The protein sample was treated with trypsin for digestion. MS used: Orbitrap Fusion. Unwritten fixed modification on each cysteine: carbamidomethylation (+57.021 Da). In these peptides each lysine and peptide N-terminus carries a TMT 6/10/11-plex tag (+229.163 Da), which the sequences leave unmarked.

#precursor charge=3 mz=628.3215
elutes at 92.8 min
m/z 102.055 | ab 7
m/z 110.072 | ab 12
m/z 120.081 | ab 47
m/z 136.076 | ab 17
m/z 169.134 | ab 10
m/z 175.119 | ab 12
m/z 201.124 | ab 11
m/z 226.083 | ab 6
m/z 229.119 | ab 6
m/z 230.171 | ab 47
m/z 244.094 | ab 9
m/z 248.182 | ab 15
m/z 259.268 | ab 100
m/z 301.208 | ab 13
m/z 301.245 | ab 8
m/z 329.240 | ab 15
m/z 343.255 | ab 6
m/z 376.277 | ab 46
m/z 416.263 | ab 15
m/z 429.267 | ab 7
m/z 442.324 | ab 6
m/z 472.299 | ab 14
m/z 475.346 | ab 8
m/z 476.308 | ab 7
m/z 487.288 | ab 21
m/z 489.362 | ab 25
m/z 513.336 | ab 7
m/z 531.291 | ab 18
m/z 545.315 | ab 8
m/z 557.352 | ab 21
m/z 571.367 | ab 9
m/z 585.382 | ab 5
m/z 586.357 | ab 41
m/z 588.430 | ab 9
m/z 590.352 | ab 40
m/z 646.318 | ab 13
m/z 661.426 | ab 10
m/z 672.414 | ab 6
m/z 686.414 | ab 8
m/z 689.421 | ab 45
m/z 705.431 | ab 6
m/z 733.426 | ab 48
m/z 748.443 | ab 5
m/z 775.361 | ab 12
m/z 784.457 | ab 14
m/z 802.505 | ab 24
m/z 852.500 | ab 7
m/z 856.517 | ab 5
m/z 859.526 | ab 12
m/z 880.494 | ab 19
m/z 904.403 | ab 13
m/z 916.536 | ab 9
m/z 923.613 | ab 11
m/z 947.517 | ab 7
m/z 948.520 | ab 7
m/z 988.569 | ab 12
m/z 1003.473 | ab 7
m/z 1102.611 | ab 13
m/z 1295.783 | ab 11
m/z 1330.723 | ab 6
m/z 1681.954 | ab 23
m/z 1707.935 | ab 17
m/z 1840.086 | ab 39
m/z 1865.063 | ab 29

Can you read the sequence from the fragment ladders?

Precursor: m/z 628.3215; charge: 3+; neutral mass: 1881.943 Da.

In the y series, reading runs from the C-terminus and begins at water plus a proton (19.018):
y1 175.119: +156.101 = R
y3 416.263: +241.144 = perhaps L/I + Q (order unknown)
y4 531.291: +115.028 = D
y5 646.318: +115.027 = D
y6 775.361: +129.043 = E
y7 904.403: +129.042 = E
y8 1003.473: +99.070 = V
Last y ion to MH+: 879.48 = a stretch of undetermined residues

b-ion series, N-terminus onward, starting at 1.007 (a proton):
b1 301.208: +300.201 = A with the terminal +229.16
b2 487.288: +186.080 = W
b3 586.357: +99.069 = V
b4 733.426: +147.069 = F
b5 880.494: +147.068 = F

Partial sequence: AWVFFVEEDD{241.144}R.

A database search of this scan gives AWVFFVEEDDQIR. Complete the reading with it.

241.144 Da is QI, whose residues add up to 241.143.
Peptide mass: 1881.946 Da (calculated).

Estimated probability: 99%
Assigned peaks: 733.426 b4, 120.081 imm F, 230.171 tag ion, 586.357 b3, 487.288 b2, 880.494 b5, 531.291 y4, 416.263 y3, 904.403 y7, 646.318 y5, 301.208 b1, 175.119 y1, 775.361 y6, 102.055 imm E, 852.500 a5, 1003.473 y8, 705.431 a4